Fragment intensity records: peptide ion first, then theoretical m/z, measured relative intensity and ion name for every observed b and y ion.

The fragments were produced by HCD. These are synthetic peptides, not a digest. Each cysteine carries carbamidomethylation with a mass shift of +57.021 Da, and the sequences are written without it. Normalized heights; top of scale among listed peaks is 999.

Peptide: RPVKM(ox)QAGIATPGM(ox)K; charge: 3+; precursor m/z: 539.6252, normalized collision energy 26
147.113 214 y1
254.161 121 b2
275.139 53 y5++
294.148 54 y2
351.170 54 y3
353.230 444 b3
378.713 129 b6++
414.231 871 b7++
442.742 256 b8++
448.222 752 y4
481.325 216 b4
499.284 729 b9++
534.803 430 b10++
549.270 383 y5
585.327 353 b11++
620.307 999 y6
628.360 57 b5
662.364 226 b13++
730.884 112 y14++
733.391 238 y7
790.413 849 y8
861.450 181 y9
989.508 95 y10

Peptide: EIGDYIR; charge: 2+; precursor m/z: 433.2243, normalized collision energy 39
175.119 766 y1
243.134 5 b2
288.203 311 y2
451.266 999 y3
566.293 128 y4
623.315 954 y5
736.399 30 y6

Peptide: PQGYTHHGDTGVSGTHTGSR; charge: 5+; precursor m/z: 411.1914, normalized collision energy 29
175.119 18 y1
226.119 110 b2
262.151 8 y2
268.132 49 y8+++
279.143 235 y5++
283.140 29 b3
301.154 9 y9+++
319.172 112 y3
329.667 83 y6++
331.811 55 b9+++
358.178 215 y7++
365.493 19 b10+++
384.500 17 b11+++
401.694 999 y8++
411.188 45 b7++
411.194 45 y13+++
420.220 279 y4
439.699 28 b8++
446.203 13 b4
451.228 63 y9++
497.212 140 b9++
547.251 7 b5
547.736 39 b10++
557.279 127 y5
576.247 403 b11++
625.781 14 b12++
658.327 19 y6
684.310 37 b6
715.348 21 y7
802.380 30 y8
821.369 10 b7

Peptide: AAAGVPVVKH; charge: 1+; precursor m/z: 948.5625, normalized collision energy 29
156.077 213 y1
271.140 203 b4
284.172 182 y2
370.208 367 b5
383.240 204 y3
467.261 122 b6
566.330 269 b7
579.361 999 y5
665.398 203 b8
678.430 34 y6
735.451 57 y7
793.493 103 b9
806.488 41 y8

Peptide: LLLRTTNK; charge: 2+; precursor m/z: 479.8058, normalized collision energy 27
147.113 435 y1
227.175 475 b2
261.156 145 y2
340.259 20 b3
362.203 25 y3
366.722 170 y6++
406.753 15 b7++
423.264 452 y7++
463.251 74 y4
496.361 101 b4
597.408 57 b5
619.352 162 y5
698.456 217 b6
732.436 999 y6
812.499 623 b7
845.520 239 y7

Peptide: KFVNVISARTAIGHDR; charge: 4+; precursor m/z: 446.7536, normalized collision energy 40
175.119 999 y1
276.171 31 b2
290.146 139 y2
375.239 73 b3
427.205 89 y3
484.226 320 y4
489.282 88 b4
498.770 71 y9++
542.286 885 y10++
588.350 135 b5
597.310 88 y5
598.828 455 y11++
648.363 133 y12++
668.347 107 y6
705.384 350 y13++
754.918 48 y14++
769.395 126 y7

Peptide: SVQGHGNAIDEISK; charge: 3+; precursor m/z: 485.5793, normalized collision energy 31
147.113 334 y1
187.108 778 b2
234.145 805 y2
315.166 59 b3
347.229 244 y3
372.188 96 b4
476.271 268 y4
509.247 42 b5
542.275 733 y10++
566.268 36 b6
570.786 410 y11++
591.298 815 y5
634.815 999 y12++
684.349 102 y13++
704.383 206 y6
751.348 343 b8
775.420 175 y7
889.463 109 y8
946.484 304 y9
1083.543 43 y10